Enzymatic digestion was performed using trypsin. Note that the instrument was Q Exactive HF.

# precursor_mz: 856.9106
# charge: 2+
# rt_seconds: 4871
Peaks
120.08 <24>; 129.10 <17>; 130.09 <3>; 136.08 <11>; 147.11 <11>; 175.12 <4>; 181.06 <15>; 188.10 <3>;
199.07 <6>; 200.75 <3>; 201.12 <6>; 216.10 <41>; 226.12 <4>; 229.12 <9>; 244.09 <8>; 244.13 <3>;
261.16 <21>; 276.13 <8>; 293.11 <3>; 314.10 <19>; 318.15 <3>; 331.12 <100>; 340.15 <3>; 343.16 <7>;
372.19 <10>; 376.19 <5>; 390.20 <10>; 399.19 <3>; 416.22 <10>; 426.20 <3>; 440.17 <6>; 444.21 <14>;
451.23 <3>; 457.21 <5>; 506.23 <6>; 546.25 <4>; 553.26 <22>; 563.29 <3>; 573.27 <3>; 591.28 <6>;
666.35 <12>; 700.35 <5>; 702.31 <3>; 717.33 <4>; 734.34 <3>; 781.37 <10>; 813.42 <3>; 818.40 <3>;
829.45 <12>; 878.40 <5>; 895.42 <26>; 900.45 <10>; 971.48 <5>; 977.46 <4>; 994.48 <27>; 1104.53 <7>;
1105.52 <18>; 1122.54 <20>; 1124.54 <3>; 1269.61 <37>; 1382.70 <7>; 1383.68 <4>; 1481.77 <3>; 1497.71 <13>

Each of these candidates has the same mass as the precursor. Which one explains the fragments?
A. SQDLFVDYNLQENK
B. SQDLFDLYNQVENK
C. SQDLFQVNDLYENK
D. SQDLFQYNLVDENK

Option C.

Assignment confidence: 0.99
Peaks accounted for: y1 (147.11); y2 (261.16); y3 (390.20); y4 (553.26); y5 (666.35); y6 (781.37); y7 (895.42); y8 (994.48); y9 (1122.54); y10 (1269.61); y11 (1382.70); y12 (1497.71); b2 (216.10); b3 (331.12); b4 (444.21); b5 (591.28); b7 (818.40); y1-H2O (129.10); y1-NH3 (130.09); y2-NH3 (244.13); y3-H2O (372.19); y7-NH3 (878.40); y8-NH3 (977.46); y9-H2O (1104.53); y9-NH3 (1105.52); b2-NH3 (199.07); b3-NH3 (314.10); b4-H2O (426.20); b5-H2O (573.27); b6-NH3 (702.31); a2 (188.10); a4 (416.22); a5 (563.29); int DL-CO (201.12); int DL (229.12); int QD (244.09); int FQ (276.13); int YE (293.11); int NDL (343.16); int DLF (376.19); int QVND (457.21); immonium F (120.08); immonium Y (136.08)